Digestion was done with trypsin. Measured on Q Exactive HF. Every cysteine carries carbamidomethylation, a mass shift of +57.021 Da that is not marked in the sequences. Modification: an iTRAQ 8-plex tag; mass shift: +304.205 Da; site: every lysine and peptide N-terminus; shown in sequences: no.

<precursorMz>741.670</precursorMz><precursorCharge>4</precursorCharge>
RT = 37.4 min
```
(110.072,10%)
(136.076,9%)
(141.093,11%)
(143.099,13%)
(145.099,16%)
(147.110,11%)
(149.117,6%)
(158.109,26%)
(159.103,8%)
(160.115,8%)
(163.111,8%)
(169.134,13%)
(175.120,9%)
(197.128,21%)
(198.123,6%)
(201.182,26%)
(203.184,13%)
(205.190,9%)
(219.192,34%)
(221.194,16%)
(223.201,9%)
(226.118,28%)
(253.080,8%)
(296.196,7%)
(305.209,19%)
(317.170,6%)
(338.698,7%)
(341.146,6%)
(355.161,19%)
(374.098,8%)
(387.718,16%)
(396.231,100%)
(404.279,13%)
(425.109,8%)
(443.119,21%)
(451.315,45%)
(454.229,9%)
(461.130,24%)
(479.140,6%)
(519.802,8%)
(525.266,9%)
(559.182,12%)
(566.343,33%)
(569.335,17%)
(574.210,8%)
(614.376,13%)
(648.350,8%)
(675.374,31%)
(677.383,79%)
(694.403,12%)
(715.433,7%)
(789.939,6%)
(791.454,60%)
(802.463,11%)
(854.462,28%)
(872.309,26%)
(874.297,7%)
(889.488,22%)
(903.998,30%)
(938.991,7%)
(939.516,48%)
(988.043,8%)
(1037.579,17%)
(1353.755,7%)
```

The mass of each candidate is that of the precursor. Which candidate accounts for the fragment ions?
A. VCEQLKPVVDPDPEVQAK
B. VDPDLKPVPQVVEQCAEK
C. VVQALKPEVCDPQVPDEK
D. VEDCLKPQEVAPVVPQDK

D: VEDCLKPQEVAPVVPQDK.

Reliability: confident
What each peak is:
y1	451.32
y2	566.34
y3	694.40
y4	791.45
y4²⁺	396.23
b1	404.28
b3	648.35
b6	1353.76
b6²⁺	677.38
b8²⁺	789.94
b9²⁺	854.46
b10²⁺	904.00
b11²⁺	939.52
b12²⁺	988.04
b13²⁺	1037.58
y3-H2O²⁺	338.70
y4-NH3²⁺	387.72
internal PV-CO	169.13
internal PV	197.13
internal PQ-CO	198.12
internal PQ	226.12
internal PVV	296.20
internal PQD	341.15
internal PQE	355.16
internal PQEV	454.23
internal PQEVA	525.27